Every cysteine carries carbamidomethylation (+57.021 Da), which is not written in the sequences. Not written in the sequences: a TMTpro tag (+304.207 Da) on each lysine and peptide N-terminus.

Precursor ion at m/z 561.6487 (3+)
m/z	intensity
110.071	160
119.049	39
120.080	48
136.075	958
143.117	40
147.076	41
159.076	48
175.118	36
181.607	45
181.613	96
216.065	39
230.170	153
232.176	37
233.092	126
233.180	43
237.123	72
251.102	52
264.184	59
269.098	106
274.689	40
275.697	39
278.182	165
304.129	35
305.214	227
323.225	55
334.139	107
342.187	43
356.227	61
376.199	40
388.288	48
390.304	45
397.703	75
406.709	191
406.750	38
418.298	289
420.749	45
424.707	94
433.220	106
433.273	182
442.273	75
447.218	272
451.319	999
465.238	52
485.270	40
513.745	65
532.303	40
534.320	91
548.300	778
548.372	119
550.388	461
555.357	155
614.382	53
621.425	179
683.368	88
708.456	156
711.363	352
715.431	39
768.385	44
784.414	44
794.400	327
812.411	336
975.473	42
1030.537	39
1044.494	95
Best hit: QDYTYSAVK, 99%
Modified residues: only the fixed ones
Mass error: +4.2 ppm
Backbone bonds with an ion: 8 of 8
Protein's organism: Homo sapiens
Neutral mass: 1681.924 Da
Peaks accounted for:
| m/z | ion |
|---|---|
| 136.075 | Imm-Y |
| 159.076 | int(SA) |
| 233.092 | int(YS-H2O) |
| 251.102 | int(YS) |
| 275.697 | y2^2 |
| 305.214 | intact tag |
| 433.273 | b1 |
| 451.319 | y1 |
| 548.300 | b2 |
| 550.388 | y2 |
| 621.425 | y3 |
| 683.368 | a3 |
| 708.456 | y4 |
| 711.363 | b3 |
| 784.414 | a4 |
| 794.400 | b4-H2O |
| 812.411 | b4 |
| 975.473 | b5 |
| 1044.494 | b6-H2O |

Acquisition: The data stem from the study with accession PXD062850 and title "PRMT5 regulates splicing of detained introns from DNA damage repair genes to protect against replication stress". Organism(s): Homo sapiens. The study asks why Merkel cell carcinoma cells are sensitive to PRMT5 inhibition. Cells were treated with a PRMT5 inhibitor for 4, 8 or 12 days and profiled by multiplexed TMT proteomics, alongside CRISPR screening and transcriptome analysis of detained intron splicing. Conditions of this sample: material: Merkel cell carcinoma cells. enzyme=trypsin. Acquisition details: instrument Orbitrap Eclipse, fragmentation HCD.